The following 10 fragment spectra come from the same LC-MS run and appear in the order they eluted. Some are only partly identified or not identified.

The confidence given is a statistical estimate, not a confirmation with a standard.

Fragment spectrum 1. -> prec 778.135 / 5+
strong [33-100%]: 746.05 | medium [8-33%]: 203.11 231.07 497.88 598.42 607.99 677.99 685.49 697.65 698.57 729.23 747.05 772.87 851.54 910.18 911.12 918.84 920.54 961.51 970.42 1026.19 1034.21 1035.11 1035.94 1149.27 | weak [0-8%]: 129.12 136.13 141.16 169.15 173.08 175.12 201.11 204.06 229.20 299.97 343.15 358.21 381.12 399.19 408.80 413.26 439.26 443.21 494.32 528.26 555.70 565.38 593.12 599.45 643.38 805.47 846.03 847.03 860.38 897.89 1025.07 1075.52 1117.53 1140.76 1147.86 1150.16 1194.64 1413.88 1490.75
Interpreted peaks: 175.12: y1 +R, 598.42: y5, 685.49: y6 +S, 697.65: y12(2+), 1490.75: y13 +P, 746.05: y13(2+), 1117.53: y20(2+), 231.07: b2 +TE, 970.42: b19(2+), 1035.11: b20(2+) +E, 1149.27: b22(2+) +VE, 911.12: b18-18(2+), 961.51: b19-18(2+), 1026.19: b20-18(2+), 1075.52: b21-18(2+), 203.11: a2, 136.13: immonium Y, 599.45: y5 M+1
Peptide candidates:
  TEPTEDSGSHHSSEGNEGTEVEVPAEDDDYSPPTKR selected as M+1 (0.80)
  none of these (0.20)

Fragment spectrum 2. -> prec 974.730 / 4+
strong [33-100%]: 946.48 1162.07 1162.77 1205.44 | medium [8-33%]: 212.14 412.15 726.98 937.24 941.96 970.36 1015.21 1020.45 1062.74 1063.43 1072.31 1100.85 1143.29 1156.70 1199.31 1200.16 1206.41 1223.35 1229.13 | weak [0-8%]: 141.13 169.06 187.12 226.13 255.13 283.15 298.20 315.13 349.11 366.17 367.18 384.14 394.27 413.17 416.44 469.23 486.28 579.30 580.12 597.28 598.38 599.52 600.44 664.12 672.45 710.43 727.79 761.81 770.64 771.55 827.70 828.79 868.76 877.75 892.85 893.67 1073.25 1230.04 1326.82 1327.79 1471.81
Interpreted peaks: 672.45: y5, 599.52: y10(2+), 1326.82: y11 +E, 770.64: y13(2+) +NV, 937.24: y16(2+) +SMD, 1015.21: y18(2+) +GV, 1072.31: y19(2+) +N, 1062.74: y28(3+), 1143.29: y30(3+) +QL, 1162.07: y31(3+) +G, 212.14: b3 +GGP, 283.15: b4 +A, 412.15: b5 +E, 469.23: b6 +G, 597.28: b7 +Q, 710.43: b8 +L, 394.27: b5-18, 579.30: b7-18, 255.13: a4, 384.14: a5, 1063.43: b11-18 or y19-18(2+), 1199.31: y32-18(3+) or y32-17(3+), 970.36: precursor-18(4+), 413.17: b5 M+1
Peptide candidates:
  GGPAEGQLQENDRVAMVNGVSMDNVEHAFAVQQLRK selected as M+1 (0.70)
  GGPAEGQLQENDRVAMVN(deam)GVSMDNVEHAFAVQQLRK (0.15)
  none of these (0.15)
Protein: Tight junction protein 1 (Tjp1, P39447)

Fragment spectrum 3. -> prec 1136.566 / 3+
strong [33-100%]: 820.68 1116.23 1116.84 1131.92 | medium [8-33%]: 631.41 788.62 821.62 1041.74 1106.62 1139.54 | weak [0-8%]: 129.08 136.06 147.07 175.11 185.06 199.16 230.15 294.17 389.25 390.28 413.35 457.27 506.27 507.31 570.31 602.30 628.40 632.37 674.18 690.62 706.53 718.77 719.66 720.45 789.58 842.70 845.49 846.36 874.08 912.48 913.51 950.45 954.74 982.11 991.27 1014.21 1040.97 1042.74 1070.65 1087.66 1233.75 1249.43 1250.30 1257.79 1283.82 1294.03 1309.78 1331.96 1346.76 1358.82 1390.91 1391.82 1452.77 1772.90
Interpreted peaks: 175.11: y1 +R, 389.25: y3 +TL, 631.41: y16(3+), 506.27: b4, 912.48: b8, 136.06: immonium Y, 390.28: y3 M+1, 507.31: b4 M+1, 913.51: b8 M+1
Peptide candidates:
  (ac)-SYGRPPPDVEGMTSLKVDNLTYRTSPDTLR (0.30)
  none of these (0.70)

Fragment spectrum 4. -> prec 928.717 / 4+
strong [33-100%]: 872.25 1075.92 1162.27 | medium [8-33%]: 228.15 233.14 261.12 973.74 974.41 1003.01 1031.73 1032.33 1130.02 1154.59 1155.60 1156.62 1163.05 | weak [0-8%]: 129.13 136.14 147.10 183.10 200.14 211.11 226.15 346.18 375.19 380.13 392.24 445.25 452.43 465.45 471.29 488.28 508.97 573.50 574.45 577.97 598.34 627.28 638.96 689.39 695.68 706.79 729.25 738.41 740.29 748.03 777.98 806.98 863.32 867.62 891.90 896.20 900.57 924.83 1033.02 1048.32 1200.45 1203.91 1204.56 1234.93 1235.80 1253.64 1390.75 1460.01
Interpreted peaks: 346.18: y3 +AQK, 465.45: y8(2+), 1154.59: y10 +PK, 577.97: y10(2+), 1253.64: y11 +V, 1048.32: y18(2+), 1234.93: y21(2+) +EMI, 973.74: y25(3+), 1031.73: y27(3+) +SS, 1130.02: y29(3+) +YM, 1162.27: y30(3+) +P, 228.15: b2 +IN, 129.13: y1-18, 211.11: b2-17, 471.29: b4-17, 872.25: b8-18, 200.14: a2, 1155.60: y10 M+1
Peptide candidates:
  INPYMSSPCHIEMILTEKEQIVPKPEEEVAQK selected as M+1 (0.90)
Modifications: none
Backbone bonds with an ion: 10 of 31

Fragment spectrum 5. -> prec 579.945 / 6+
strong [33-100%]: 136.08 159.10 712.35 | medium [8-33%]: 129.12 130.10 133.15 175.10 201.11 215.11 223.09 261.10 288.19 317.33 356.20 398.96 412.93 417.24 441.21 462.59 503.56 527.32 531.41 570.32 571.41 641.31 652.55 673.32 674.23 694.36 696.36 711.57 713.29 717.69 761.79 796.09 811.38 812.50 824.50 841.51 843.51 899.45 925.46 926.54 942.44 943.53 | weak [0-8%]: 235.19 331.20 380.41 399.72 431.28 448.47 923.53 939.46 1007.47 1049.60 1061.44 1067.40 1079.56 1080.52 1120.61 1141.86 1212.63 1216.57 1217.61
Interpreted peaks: 175.10: y1 +R, 288.19: y2 +L, 417.24: y3 +E, 531.41: y4 +N, 694.36: y5 +Y, 841.51: y6 +F, 942.44: y7 +T, 1079.56: y8 +H, 1216.57: y9 +H, 261.10: b2 +YP, 923.53: b8, 925.46: y7-17, 1061.44: y8-18, 356.20: b3-18, 1007.47: b9-17, 1120.61: b10-18, 136.08: immonium Y, 159.10: immonium W, 943.53: y7 M+1, 1080.52: y8 M+1, 1217.61: y9 M+1
Peptide candidates:
  YPIEHGIITNWDDM(ox)EKIWHHTFYNELR selected as M+1 (0.60)
  YPIEHGIITN(deam)WDDM(ox)EKIWHHTFYNELR (0.10)
  none of these (0.30)

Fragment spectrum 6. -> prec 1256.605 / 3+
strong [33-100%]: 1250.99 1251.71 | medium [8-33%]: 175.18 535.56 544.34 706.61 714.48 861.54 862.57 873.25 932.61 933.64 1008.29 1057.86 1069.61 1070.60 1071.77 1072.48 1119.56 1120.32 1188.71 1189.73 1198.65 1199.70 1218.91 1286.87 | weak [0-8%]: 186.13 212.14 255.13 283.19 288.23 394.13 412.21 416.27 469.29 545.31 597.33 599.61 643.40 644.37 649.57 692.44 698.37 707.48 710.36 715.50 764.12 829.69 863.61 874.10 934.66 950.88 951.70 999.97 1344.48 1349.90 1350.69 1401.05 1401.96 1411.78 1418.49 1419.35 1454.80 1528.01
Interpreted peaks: 175.18: y1 +R, 288.23: y2 +L, 416.27: y3 +Q, 544.34: y4 +Q, 643.40: y5 +V, 714.48: y6 +A, 861.54: y7 +F, 932.61: y8 +A, 1069.61: y9 +H, 535.56: y9(2+), 1198.65: y10 +E, 649.57: y11(2+) +V, 1411.78: y12 +N, 706.61: y12(2+), 764.12: y13(2+) +D, 829.69: y14(2+) +M, 873.25: y15(2+) +S, 950.88: y17(2+) +GV, 1008.29: y18(2+) +N(deam), 1286.87: y23(2+), 1344.48: y24(2+) +D, 1119.56: y30(3+), 1218.91: y33(3+) +PAE, 212.14: b3 +GGP, 283.19: b4 +A, 412.21: b5 +E, 469.29: b6 +G, 597.33: b7 +Q, 710.36: b8 +L, 1528.01: b29(2+), 394.13: b5-18, 692.44: b8-18, 1057.86: y19(2+) or y28(3+), 1250.99: precursor-18(3+), 545.31: y4 M+1, 644.37: y5 M+1, 715.50: y6 M+1, 862.57: y7 M+1, 933.64: y8 M+1, 1070.60: y9 M+1, 1199.70: y10 M+1
Peptide candidates:
  GGPAEGQLQENDRVAMVN(deam)GVSMDNVEHAFAVQQLR (0.70)
  GGPAEGQLQENDR(cit)VAMVNGVSMDNVEHAFAVQQLR (0.10)
  none of these (0.20)

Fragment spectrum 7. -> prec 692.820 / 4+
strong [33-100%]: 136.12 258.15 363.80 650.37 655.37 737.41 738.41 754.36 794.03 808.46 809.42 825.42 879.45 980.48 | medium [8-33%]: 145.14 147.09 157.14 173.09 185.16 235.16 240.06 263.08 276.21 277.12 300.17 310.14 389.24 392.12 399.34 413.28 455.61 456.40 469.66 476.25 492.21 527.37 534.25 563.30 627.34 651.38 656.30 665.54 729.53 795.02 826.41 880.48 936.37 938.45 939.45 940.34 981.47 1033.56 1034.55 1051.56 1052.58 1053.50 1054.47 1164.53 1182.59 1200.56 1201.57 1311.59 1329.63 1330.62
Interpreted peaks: 147.09: y1 +K, 276.21: y2 +E, 389.24: y3 +L, 476.25: y4 +S, 563.30: y5 +S, 650.37: y6 +S, 737.41: y7 +S, 808.46: y8 +A, 879.45: y9 +A, 980.48: y10 +T, 1051.56: y11 +A, 1182.59: y12 +M, 258.15: b2 +EK, 534.25: b9(2+), 729.53: b12(2+) +FEN, 794.03: b13(2+) +E, 1033.56: y11-18, 1164.53: y12-18, 240.06: b2-18, 1311.59: y13 or b24(2+), 136.12: immonium Y, 651.38: y6 M+1, 738.41: y7 M+1, 809.42: y8 M+1, 880.48: y9 M+1, 981.47: y10 M+1, 1052.58: y11 M+1
Peptide candidates:
  EKLC(diox)YVALDFENEMATAASSSSLEK (0.75)
  EKLCYVALDFENEM(diox)ATAASSSSLEK (0.05)
  none of these (0.20)

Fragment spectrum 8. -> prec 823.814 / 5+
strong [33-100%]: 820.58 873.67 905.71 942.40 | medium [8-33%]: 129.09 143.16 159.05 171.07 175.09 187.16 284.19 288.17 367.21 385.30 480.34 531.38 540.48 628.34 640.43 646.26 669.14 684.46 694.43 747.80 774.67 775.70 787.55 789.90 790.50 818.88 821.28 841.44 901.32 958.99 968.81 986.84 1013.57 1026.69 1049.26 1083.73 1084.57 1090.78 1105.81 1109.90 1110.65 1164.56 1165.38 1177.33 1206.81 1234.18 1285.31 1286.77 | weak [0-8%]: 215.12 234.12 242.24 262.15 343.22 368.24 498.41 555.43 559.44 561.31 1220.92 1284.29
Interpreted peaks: 175.09: y1 +R, 288.17: y2 +L, 531.38: y4 +NE, 694.43: y5 +Y, 841.44: y6 +F, 942.40: y7 +T, 540.48: y8(2+) +H, 1083.73: y16(2+), 1284.29: y19(2+) +TNW, 1109.90: y26(3+), 1206.81: y28(3+) +KY, 171.07: b2 +GI, 284.19: b3 +L, 385.30: b4 +T, 498.41: b5 +L, 1090.78: b19(2+), 1220.92: b21(2+) +ME, 367.21: b4-18, 480.34: b5-18, 1110.65: b10-18, 873.67: b16-18(2+), 143.16: a2, 820.58: precursor-18(5+), 159.05: immonium W, 368.24: b4-18 M+1
Peptide candidates:
  GILTLKYPIEHGIITNWDDMEKIW(diox)HHTFYNELR (0.70)
  GILTLKYPIEHGIITNWDDM(diox)EKIWHHTFYNELR (0.10)
  none of these (0.20)

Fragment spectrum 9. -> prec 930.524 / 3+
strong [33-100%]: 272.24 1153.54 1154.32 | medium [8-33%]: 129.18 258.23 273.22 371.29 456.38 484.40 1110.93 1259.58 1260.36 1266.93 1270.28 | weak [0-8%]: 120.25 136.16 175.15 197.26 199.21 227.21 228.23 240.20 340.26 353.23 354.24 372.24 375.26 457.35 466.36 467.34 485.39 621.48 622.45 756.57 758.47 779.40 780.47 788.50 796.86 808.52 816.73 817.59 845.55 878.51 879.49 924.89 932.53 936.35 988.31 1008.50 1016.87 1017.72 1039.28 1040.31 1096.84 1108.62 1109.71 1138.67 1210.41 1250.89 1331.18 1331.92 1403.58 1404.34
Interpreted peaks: 175.15: y1 +R, 272.24: y2 +P, 1153.54: y22(2+), 258.23: b2 +KE, 371.29: b3 +L, 484.40: b4 +I, 988.31: b18(2+), 1259.58: b24(2+), 1108.62: y11-18, 1109.71: y11-17, 240.20: b2-18, 353.23: b3-18, 466.36: b4-18, 372.24: b3 M+1, 485.39: b4 M+1
Peptide candidates:
  KELIPAEEALRLLDAQLATGGIVDPR selected as M+1 (0.40)
  KELIPAEEALRLLDAQ(deam)LATGGIVDPR (0.25)
  none of these (0.35)

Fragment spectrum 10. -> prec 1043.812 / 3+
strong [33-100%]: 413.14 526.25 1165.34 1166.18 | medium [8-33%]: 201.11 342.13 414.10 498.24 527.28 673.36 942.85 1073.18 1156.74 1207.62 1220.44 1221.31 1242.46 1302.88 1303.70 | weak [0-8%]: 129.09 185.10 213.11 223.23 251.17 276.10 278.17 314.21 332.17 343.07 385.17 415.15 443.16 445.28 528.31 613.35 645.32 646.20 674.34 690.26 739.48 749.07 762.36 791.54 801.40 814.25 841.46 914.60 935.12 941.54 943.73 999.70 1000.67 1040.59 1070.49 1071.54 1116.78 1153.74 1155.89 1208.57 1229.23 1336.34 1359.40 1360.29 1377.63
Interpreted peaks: 278.17: y2 +MK, 914.60: y16(2+), 942.85: y17(2+) +G, 999.70: y18(2+) +I, 1073.18: y19(2+) +F, 1220.44: y22(2+) +QPS(-h2o), 201.11: b2 +CP, 1302.88: b12, 129.09: y1-18, 413.14: b4-18, 526.25: b5-18, 673.36: b6-18, 801.40: b7-18, 414.10: b4-18 M+1, 527.28: b5-18 M+1, 674.34: b6-18 M+1, 1303.70: b12 M+1
Peptide candidates:
  CPETLFQPS(-h2o)FIGM(ox)ESAGIHETTYNSIMK (0.20)
  CPE(-h2o)TLFQPSFIGM(ox)ESAGIHETTYNSIMK (0.05)
  CPET(-h2o)LFQPSFIGM(ox)ESAGIHETTYNSIMK (0.05)
  none of these (0.70)

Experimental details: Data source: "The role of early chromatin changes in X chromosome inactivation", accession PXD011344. The analysed material came from Mus musculus. Experimental condition: strain: TX1072 female embryonic stem cell line or derived clone; material: embryonic stem cell nuclear extract; extract: anti-FLAG immunoprecipitation, on-bead digest. The proteins underwent trypsin digestion. Instrument: Orbitrap Fusion; fragmentation: HCD. The fragment scans are low resolution (about ±0.5 m/z).